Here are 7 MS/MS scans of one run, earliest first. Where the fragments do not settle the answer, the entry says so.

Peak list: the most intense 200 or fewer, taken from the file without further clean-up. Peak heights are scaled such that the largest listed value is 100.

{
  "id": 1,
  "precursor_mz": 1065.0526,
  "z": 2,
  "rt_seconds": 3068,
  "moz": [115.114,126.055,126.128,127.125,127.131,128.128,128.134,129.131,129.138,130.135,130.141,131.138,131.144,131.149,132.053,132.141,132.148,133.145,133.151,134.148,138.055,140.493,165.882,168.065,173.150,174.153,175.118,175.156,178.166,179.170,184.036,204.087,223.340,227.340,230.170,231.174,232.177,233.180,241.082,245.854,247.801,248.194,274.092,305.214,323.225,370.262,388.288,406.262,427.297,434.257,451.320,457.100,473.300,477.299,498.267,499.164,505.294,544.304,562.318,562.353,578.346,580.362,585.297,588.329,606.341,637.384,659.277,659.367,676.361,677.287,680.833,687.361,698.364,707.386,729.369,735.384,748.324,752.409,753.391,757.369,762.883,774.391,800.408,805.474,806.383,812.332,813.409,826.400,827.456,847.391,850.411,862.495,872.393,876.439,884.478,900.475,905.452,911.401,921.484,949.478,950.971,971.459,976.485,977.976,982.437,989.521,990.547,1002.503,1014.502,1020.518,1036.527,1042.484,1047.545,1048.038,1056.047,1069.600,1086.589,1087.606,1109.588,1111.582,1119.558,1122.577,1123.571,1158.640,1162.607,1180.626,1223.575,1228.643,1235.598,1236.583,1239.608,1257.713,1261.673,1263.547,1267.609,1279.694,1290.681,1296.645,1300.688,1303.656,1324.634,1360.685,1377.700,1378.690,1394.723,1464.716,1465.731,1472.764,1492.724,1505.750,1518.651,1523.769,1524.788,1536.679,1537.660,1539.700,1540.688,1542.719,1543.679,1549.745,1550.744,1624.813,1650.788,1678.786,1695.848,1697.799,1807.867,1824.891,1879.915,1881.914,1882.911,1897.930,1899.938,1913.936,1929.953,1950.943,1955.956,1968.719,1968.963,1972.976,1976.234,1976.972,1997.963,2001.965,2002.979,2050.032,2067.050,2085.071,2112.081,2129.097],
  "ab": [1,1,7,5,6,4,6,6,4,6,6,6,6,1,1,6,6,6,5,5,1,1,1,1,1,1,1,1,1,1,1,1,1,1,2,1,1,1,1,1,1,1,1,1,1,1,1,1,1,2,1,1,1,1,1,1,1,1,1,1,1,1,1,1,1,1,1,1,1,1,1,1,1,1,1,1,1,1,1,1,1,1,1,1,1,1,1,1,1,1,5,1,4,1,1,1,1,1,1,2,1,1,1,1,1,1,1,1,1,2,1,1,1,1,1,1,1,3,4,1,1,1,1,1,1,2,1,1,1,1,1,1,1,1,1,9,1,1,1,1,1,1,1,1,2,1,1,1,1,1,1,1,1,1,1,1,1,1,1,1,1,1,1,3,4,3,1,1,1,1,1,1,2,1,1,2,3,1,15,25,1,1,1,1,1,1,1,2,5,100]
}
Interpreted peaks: no ion series assigned
Top hit: unidentified
Neutral mass: 2128.091 Da

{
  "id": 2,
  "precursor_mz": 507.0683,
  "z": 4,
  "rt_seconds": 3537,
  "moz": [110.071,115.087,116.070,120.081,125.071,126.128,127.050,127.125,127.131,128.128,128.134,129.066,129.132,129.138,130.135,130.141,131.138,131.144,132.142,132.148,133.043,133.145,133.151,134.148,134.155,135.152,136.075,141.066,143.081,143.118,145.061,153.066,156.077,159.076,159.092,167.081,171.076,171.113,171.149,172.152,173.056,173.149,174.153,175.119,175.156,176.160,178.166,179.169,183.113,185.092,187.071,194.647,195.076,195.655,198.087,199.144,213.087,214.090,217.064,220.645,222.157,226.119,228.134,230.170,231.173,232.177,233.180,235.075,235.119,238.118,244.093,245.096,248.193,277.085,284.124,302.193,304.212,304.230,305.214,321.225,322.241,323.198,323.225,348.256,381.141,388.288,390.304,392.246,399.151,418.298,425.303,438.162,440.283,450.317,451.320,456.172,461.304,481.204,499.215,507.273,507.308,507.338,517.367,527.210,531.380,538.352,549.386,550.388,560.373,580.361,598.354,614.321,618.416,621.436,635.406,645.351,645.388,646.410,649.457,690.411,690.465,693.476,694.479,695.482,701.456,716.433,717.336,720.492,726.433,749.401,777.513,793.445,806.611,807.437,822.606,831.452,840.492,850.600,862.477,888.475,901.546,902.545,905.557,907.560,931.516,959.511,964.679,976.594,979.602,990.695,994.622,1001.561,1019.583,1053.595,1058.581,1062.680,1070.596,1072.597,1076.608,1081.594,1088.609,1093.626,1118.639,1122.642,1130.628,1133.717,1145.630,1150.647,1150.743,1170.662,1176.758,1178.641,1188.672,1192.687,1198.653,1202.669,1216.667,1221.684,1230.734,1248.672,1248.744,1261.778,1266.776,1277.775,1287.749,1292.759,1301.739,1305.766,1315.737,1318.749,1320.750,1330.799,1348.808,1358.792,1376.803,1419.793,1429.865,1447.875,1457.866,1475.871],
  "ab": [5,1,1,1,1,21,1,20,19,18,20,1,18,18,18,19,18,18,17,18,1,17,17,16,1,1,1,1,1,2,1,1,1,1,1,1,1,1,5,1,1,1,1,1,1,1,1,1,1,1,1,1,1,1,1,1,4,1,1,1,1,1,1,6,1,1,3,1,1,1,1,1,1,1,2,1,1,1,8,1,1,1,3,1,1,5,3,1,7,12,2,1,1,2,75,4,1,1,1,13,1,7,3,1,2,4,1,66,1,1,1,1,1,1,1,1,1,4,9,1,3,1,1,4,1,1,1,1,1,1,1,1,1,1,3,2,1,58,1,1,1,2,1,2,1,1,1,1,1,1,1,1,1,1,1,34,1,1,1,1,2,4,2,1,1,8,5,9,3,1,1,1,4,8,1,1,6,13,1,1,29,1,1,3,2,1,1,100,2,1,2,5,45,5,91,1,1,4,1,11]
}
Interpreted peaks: y1 (451.320); y2 (550.388); y3 (649.457); y4 (720.492); y5 (777.513); b1 (418.298); b2 (850.600); b4 (1062.680); b5 (1133.717); b6 (1248.744); b7 (1305.766); b8 (1376.803); b9 (1475.871); b6-H2O (1230.734); b7-H2O (1287.749); b8-H2O (1358.792); b9-H2O (1457.866); a1 (390.304); a2 (822.606); a7 (1277.775); a8 (1348.808); a9 (1447.875); internal GA (129.066); internal AV-CO (143.118); internal N[+0.9840]G-CO (145.061); internal DA-CO (159.076); internal AV (171.113); internal VV-CO (171.149); internal N[+0.9840]G (173.056); internal PD-CO (185.092); internal DA (187.071); internal VV (199.144); internal PD (213.087); internal GAV (228.134); internal AN[+0.9840]G (244.093); internal PDA (284.124); internal PDAN[+0.9840] (399.151); internal PDAN[+0.9840]G (456.172); internal PDAN[+0.9840]GA (527.210); internal K[+304.2071]PD (645.388); intact tag (305.214); tag reporter (126.128); tag reporter (127.125); tag reporter (127.131); tag reporter (128.128); tag reporter (128.134); tag reporter (129.132); tag reporter (129.138); tag reporter (130.135); tag reporter (130.141); tag reporter (131.138); tag reporter (131.144); tag reporter (132.142); tag reporter (132.148); tag reporter (133.145); tag reporter (133.151); tag reporter (134.148); tag reporter (134.155); tag reporter (135.152); internal VV-CO iso1 (172.152); internal PD iso1 (214.090); internal AN[+0.9840]G iso1 (245.096)
Top hit: [+304.2071]-IK[+304.2071]PDAN[+0.9840]GAVVK[+304.2071] (prob. 99%)
Neutral mass: 2024.244 Da

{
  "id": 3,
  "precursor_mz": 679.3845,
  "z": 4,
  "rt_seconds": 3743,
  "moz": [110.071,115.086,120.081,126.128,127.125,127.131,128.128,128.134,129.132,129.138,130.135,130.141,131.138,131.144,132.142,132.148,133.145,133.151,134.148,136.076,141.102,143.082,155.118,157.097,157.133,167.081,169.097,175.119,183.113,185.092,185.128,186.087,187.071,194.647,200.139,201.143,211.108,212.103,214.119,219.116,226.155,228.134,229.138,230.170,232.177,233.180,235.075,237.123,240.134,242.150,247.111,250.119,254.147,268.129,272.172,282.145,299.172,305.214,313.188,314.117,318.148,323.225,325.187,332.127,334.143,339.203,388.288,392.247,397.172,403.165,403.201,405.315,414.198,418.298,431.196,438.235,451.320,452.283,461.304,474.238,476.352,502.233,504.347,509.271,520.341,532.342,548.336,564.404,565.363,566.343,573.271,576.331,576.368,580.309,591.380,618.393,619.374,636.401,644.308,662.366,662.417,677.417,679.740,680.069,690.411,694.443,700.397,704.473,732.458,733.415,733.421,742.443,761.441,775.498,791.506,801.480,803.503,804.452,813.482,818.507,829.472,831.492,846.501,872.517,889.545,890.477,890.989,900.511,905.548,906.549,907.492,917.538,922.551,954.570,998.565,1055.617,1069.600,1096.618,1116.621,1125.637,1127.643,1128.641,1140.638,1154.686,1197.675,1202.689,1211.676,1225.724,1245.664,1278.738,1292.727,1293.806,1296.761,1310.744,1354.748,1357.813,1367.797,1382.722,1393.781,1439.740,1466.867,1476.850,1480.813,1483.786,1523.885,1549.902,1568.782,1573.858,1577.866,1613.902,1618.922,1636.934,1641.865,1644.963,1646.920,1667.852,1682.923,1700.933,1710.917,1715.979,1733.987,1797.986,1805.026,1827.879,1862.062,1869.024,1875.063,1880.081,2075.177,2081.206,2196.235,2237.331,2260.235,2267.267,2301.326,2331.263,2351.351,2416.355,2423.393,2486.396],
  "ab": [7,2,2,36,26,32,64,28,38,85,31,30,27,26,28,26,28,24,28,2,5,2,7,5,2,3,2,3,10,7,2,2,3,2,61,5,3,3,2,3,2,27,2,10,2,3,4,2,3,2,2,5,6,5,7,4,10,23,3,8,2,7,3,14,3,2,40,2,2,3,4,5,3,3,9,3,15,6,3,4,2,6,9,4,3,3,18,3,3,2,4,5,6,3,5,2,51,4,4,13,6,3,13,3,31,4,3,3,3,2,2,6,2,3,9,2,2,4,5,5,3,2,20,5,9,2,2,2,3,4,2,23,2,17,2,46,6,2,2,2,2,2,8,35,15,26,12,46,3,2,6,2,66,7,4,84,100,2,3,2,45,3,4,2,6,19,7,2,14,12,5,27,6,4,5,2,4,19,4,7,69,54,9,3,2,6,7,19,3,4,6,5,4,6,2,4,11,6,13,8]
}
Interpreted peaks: y1 (175.119); y2 (272.172); y3 (704.473); y4 (791.506); y5 (954.570); y6 (1055.617); y7 (1154.686); y8 (1225.724); y9 (1296.761); y10 (1367.797); y11 (1466.867); y12 (1613.902); y13 (1700.933); y14 (1797.986); y15 (1869.024); y16 (2301.326); y17 (2416.355); b2 (228.134); b3 (299.172); b4 (414.198); b5 (846.501); b6 (917.538); y9-H2O (1278.738); y12-CH4SO (1549.902); y13-CH4SO (1636.934); y13-H2O (1682.923); y14-CH4SO (1733.987); y15-CH4SO (1805.026); y16-CH4SO (2237.331); y18-CH4SO (2423.393); b2-NH3 (211.108); b3-NH3 (282.145); b4-NH3 (397.172); b5-NH3 (829.472); b6-NH3 (900.511); a2 (200.139); a5 (818.507); a6 (889.545); internal AA-CO (115.086); internal AP-CO (141.102); internal AA (143.082); internal PS-CO (157.097); internal LA-CO (157.133); internal PS-H2O (167.081); internal AP (169.097); internal PS (185.092); internal LA (185.128); internal AD (187.071); internal AAA (214.119); internal M[+15.9949]V-CO (219.116); internal SM[+15.9949] (235.075); internal VAA (242.150); internal M[+15.9949]V (247.111); internal VAAA (313.188); internal PSM[+15.9949]-H2O (314.117); internal M[+15.9949]VA (318.148); internal PSM[+15.9949] (332.127); internal SM[+15.9949]V (334.143); internal APSM[+15.9949] (403.165); internal PSM[+15.9949]V (431.196); internal K[+304.2071]A-CO (476.352); internal PSM[+15.9949]VA (502.233); internal K[+304.2071]A (504.347); internal SK[+304.2071] (520.341); internal DK[+304.2071] (548.336); internal PSM[+15.9949]VAA (573.271); internal ADK[+304.2071] (619.374); internal ADK[+304.2071]A (690.411); internal LADK[+304.2071] (732.458); immonium Y (136.076); intact tag (305.214); tag reporter (126.128); tag reporter (127.125); tag reporter (127.131); tag reporter (128.128); tag reporter (128.134); tag reporter (129.132); tag reporter (129.138); tag reporter (130.135); tag reporter (130.141); tag reporter (131.138); tag reporter (131.144); tag reporter (132.142); tag reporter (132.148); tag reporter (133.145); tag reporter (133.151); tag reporter (134.148); a2 iso1 (201.143); b2 iso1 (229.138)
Top hit: NLADK[+304.2071]APSM[+15.9949]VAAAVTYSK[+304.2071]PR (prob. 98%)
Neutral mass: 2713.509 Da

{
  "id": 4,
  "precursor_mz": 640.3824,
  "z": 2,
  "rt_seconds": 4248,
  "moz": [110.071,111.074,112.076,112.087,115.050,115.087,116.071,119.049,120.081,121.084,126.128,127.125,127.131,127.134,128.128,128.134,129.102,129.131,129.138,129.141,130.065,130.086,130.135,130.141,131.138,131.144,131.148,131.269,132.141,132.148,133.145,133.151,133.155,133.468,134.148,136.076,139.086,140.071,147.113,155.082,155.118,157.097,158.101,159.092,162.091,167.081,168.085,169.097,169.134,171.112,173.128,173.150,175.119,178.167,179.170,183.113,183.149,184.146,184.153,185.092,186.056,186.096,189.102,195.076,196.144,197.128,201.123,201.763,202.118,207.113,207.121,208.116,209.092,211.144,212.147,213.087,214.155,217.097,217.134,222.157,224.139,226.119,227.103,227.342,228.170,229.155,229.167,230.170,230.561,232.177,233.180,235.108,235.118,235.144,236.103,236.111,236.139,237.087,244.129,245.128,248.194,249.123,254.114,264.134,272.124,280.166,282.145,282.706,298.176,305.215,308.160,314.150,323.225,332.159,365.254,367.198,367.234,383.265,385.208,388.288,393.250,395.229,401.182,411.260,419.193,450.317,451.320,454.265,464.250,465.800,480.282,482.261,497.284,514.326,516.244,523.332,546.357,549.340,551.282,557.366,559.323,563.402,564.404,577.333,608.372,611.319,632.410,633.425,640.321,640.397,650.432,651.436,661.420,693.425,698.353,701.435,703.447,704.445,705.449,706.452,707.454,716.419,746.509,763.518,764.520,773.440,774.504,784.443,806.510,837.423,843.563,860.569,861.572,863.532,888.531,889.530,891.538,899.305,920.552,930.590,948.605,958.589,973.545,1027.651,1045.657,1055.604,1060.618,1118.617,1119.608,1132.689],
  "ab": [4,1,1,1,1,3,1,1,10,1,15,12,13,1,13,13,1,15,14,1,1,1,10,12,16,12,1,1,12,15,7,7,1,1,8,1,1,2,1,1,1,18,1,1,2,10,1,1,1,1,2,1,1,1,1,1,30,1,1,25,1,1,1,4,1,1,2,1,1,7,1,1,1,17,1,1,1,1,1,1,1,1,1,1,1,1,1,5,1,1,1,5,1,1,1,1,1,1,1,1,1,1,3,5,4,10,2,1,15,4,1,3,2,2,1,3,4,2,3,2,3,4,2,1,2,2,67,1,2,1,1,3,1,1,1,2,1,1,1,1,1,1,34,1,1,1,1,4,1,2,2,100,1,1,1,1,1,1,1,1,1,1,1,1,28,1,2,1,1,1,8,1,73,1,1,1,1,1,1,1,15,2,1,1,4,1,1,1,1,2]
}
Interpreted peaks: y1 (451.320); y2 (564.404); y3 (651.436); y4 (764.520); y5 (861.572); y6 (948.605); y7 (1045.657); y7²⁺ (523.332); y8 (1132.689); b2 (235.108); b3 (332.159); b4 (419.193); b5 (516.244); y3-H2O (633.425); y4-H2O (746.509); y5-H2O (843.563); y6-H2O (930.590); y6-H2O²⁺ (465.800); y7-H2O (1027.651); y7-H2O²⁺ (514.326); b2-H2O (217.097); b3-H2O (314.150); b4-H2O (401.182); b6-H2O (611.319); b7-H2O (698.353); a2 (207.113); internal SP-CO (157.097); internal SP-H2O (167.081); internal LS-CO (173.128); internal LS-H2O (183.113); internal PL-CO (183.149); internal SP (185.092); internal LS (201.123); internal PL (211.144); internal SPS-H2O (254.114); internal PSP-H2O (264.134); internal SPS (272.124); internal SPL-H2O (280.166); internal PSP (282.145); internal SPL (298.176); internal SPLS (385.208); internal PSPL (395.229); internal PLSI (411.260); internal PSPLS (482.261); immonium F (120.081); intact tag (305.215); tag reporter (126.128); tag reporter (127.125); tag reporter (127.131); tag reporter (127.134); tag reporter (128.128); tag reporter (128.134); tag reporter (129.131); tag reporter (129.138); tag reporter (129.141); tag reporter (130.135); tag reporter (130.141); tag reporter (131.138); tag reporter (131.144); tag reporter (131.148); tag reporter (132.141); tag reporter (132.148); tag reporter (133.145); tag reporter (133.151); tag reporter (133.155); tag reporter (134.148); immonium F iso1 (121.084); internal SP-CO iso1 (158.101); internal SP-H2O iso1 (168.085); internal PL-CO iso1 (184.153); internal SP iso1 (186.096); a2 iso1 (208.116); internal PL iso1 (212.147)
Top hit: FSPSPLSIK[+304.2071] (prob. 99%)
Neutral mass: 1278.750 Da

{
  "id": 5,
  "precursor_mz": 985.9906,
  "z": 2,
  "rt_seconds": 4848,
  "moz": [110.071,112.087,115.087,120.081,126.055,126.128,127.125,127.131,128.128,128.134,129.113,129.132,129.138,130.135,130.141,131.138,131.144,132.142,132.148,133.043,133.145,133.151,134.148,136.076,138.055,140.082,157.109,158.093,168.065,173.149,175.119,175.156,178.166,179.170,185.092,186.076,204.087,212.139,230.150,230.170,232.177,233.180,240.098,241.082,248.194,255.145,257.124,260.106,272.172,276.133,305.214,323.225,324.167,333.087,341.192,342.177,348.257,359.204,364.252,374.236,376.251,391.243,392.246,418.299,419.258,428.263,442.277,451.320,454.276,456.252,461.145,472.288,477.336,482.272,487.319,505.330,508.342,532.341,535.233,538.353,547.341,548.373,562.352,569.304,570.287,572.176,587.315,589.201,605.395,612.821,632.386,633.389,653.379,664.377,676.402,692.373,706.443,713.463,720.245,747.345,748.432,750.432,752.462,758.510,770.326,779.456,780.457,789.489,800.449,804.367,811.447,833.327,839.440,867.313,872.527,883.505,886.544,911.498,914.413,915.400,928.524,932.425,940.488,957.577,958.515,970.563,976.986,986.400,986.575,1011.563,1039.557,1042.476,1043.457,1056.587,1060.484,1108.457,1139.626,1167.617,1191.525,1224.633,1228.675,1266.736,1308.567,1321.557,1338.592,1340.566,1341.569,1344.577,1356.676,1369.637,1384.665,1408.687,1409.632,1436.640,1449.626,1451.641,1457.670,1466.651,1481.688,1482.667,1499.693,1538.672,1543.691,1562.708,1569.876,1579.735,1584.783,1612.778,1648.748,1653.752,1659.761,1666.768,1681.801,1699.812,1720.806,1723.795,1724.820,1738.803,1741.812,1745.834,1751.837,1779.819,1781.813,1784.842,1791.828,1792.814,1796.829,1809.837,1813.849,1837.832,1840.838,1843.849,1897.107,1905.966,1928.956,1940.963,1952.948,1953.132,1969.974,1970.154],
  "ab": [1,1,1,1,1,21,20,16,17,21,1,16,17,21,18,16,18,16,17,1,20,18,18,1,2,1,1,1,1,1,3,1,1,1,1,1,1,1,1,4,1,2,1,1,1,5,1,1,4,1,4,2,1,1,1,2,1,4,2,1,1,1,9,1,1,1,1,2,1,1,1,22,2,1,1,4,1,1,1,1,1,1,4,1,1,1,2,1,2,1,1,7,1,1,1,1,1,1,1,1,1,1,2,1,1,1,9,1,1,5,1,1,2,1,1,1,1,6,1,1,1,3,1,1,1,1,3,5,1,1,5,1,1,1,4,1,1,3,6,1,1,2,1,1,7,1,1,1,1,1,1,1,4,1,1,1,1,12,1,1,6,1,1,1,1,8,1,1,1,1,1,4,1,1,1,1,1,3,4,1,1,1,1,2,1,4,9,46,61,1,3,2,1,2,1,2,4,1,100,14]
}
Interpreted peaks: y1 (175.119); y2 (272.172); y3 (359.204); y4 (472.288); y5 (587.315); y6 (747.345); y7 (804.367); y8 (932.425); y9 (1060.484); y10 (1191.525); y11 (1338.592); y12 (1409.632); y13 (1466.651); y14 (1579.735); b1 (392.246); b2 (505.330); b3 (562.352); b4 (633.389); b5 (780.457); b6 (911.498); b7 (1039.557); b8 (1167.617); b9 (1224.633); b10 (1384.665); b11 (1499.693); b12 (1612.778); b13 (1699.812); y1-H2O (157.109); y1-NH3 (158.093); y2-NH3 (255.145); y3-H2O (341.192); y3-NH3 (342.177); y4-H2O (454.276); y5-H2O (569.304); y5-NH3 (570.287); y8-H2O (914.413); y8-NH3 (915.400); y9-H2O (1042.476); y9-NH3 (1043.457); y11-NH3 (1321.557); y13-NH3 (1449.626); y14-NH3 (1562.708); b2-H2O (487.319); b11-H2O (1481.688); b11-NH3 (1482.667); b13-H2O (1681.801); a1 (364.252); a2 (477.336); a4 (605.395); a5 (752.462); a6 (883.505); a7 (1011.563); a8 (1139.626); a10 (1356.676); a12 (1584.783); prec-H2O²⁺ (976.986); internal GAF (276.133); internal GC[+57.0215]D (333.087); internal QGC[+57.0215]D (461.145); internal FMQQ (535.233); immonium R-NH3 (112.087); immonium F (120.081); immonium R (129.113); immonium C(cam) (133.043); intact tag (305.214); tag reporter (126.128); tag reporter (127.125); tag reporter (127.131); tag reporter (128.128); tag reporter (128.134); tag reporter (129.132); tag reporter (129.138); tag reporter (130.135); tag reporter (130.141); tag reporter (131.138); tag reporter (131.144); tag reporter (132.142); tag reporter (132.148); tag reporter (133.145); tag reporter (133.151); tag reporter (134.148)
Top hit: [+304.2071]-SLGAFMQQGC[+57.0215]DISPR (prob. 99%)
Neutral mass: 1969.967 Da

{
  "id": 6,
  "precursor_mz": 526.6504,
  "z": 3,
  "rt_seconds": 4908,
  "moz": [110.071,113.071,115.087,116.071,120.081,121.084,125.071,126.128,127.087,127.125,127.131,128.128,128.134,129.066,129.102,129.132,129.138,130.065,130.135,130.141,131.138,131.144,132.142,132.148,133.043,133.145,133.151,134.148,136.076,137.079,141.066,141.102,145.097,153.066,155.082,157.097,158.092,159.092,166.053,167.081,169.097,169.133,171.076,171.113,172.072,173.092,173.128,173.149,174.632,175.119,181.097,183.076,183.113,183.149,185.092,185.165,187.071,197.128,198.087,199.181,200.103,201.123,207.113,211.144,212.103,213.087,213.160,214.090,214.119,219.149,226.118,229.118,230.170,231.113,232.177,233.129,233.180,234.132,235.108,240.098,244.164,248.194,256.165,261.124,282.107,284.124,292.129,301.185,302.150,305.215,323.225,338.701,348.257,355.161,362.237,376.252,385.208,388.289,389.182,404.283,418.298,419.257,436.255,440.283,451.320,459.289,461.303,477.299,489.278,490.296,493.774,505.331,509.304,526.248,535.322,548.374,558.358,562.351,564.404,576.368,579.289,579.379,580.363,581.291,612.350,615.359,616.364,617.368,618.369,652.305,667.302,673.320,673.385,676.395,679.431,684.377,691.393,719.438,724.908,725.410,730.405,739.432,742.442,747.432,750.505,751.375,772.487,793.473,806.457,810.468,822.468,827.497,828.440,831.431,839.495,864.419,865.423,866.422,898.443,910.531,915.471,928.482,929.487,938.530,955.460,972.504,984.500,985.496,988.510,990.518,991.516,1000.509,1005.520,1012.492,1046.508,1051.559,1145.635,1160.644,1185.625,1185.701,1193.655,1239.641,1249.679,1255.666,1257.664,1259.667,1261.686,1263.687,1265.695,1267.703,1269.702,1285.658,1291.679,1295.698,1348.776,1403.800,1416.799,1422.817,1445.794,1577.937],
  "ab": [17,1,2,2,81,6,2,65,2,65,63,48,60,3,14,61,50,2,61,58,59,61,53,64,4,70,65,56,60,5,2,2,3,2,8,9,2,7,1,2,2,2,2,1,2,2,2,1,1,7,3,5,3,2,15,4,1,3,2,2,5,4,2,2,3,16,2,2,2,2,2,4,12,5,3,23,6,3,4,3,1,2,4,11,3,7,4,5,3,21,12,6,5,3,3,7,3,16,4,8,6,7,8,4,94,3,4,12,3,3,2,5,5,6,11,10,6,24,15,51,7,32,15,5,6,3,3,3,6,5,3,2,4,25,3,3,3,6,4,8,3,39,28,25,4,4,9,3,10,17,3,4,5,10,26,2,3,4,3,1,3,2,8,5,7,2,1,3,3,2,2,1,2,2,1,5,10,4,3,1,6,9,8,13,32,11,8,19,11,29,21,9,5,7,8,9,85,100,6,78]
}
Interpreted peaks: y1 (451.320); y2 (564.404); y4 (750.505); y8 (1160.644); b1 (418.298); b2 (505.331); b5 (828.440); b6 (915.471); prec (1577.937); intact tag (305.215); tag reporter (126.128); tag reporter (127.125); tag reporter (127.131); tag reporter (128.128); tag reporter (128.134); tag reporter (129.132); tag reporter (129.138); tag reporter (130.135); tag reporter (130.141); tag reporter (131.138); tag reporter (131.144); tag reporter (132.142); tag reporter (132.148); tag reporter (133.145); tag reporter (133.151); tag reporter (134.148)
Top hit: [+304.2071]-LSSVDSVLK[+304.2071] + a sodium ion in place of a proton (+21.982 Da) (site open) (prob. 40%); else anything else (prob. 60%)
Neutral mass: 1576.929 Da

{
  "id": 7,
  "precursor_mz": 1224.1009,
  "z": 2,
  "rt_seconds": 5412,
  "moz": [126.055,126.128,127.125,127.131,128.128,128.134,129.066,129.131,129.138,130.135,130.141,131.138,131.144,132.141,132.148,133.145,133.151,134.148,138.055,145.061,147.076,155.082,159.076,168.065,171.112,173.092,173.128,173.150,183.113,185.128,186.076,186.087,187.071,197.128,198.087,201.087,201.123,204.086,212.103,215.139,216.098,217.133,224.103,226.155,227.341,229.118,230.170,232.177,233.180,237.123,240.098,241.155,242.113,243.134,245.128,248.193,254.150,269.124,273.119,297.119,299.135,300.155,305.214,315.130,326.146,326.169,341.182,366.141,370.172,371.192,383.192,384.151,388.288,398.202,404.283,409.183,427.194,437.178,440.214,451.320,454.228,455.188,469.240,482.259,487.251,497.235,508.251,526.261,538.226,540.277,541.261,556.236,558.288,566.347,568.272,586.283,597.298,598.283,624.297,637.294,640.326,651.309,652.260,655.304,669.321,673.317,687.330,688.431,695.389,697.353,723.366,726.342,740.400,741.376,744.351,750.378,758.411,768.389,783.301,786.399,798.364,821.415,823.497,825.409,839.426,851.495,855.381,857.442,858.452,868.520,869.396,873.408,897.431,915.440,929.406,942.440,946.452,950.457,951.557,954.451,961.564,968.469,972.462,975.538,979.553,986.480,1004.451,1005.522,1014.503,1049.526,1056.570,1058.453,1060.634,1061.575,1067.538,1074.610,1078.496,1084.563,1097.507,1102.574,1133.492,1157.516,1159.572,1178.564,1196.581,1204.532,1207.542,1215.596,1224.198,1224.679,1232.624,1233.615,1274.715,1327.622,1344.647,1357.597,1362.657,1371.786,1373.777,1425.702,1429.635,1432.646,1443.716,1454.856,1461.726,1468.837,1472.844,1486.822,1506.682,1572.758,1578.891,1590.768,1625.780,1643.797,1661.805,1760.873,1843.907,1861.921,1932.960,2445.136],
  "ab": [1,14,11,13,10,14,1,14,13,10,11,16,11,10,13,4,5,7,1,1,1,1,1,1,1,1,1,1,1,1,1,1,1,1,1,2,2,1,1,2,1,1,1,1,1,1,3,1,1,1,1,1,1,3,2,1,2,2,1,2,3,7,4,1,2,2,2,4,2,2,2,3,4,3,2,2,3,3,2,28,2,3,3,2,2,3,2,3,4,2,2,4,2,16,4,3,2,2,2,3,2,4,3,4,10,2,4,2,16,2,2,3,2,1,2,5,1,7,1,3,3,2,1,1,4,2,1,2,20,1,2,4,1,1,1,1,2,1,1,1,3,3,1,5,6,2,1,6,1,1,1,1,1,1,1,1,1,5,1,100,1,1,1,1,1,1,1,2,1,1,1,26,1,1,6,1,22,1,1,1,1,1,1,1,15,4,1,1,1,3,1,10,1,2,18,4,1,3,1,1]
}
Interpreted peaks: y1 (451.320); y2 (566.347); y3 (695.389); y4 (858.452); y5 (1005.522); y6 (1102.574); y7 (1233.615); y8 (1362.657); y9 (1461.726); y10 (1590.768); y11 (1661.805); y12 (1760.873); y13 (1861.921); y14 (1932.960); b2 (243.134); b3 (300.155); b4 (371.192); b7 (586.283); b8 (687.330); b9 (786.399); b10 (857.442); b11 (986.480); y6-H2O (1084.563); y8-H2O (1344.647); y9-H2O (1443.716); y10-H2O (1572.758); y11-H2O (1643.797); y13-H2O (1843.907); b6-H2O (497.235); b7-H2O (568.272); b8-H2O (669.321); b9-H2O (768.389); b10-H2O (839.426); b11-H2O (968.469); b12-H2O (1067.538); b13-H2O (1196.581); b14-H2O (1327.622); a2 (215.139); a7 (558.288); prec-NH3²⁺ (1215.596); internal GA (129.066); internal GS (145.061); internal AT-H2O (155.082); internal SA (159.076); internal VA (171.112); internal AT (173.092); internal TV-CO (173.128); internal TV-H2O (183.113); internal GAG (186.087); internal EG (187.071); internal AGS-H2O (198.087); internal AE (201.087); internal TV (201.123); internal AGS (216.098); internal PF-CO (217.133); internal EV (229.118); internal PF (245.128); internal GAGS (273.119); internal EGAG (315.130); internal PFYED (652.260); intact tag (305.214); tag reporter (126.128); tag reporter (127.125); tag reporter (127.131); tag reporter (128.128); tag reporter (128.134); tag reporter (129.131); tag reporter (129.138); tag reporter (130.135); tag reporter (130.141); tag reporter (131.138); tag reporter (131.144); tag reporter (132.141); tag reporter (132.148); tag reporter (133.145); tag reporter (133.151); tag reporter (134.148)
Top hit: LEGAGSATVAEVEMPFYEDK[+304.2071] (prob. 99%)
Neutral mass: 2446.187 Da

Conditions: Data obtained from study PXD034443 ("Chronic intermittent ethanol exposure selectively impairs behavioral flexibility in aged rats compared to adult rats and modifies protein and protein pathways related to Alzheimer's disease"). Source organism: Rattus norvegicus. Conditions of this sample: material: hippocampus; time: young adult (8 weeks old at start); tmt mix: ethanol gavage and water gavage rats; fraction: 9. Cleavage enzyme: trypsin. Analysis was carried out on Q Exactive HF.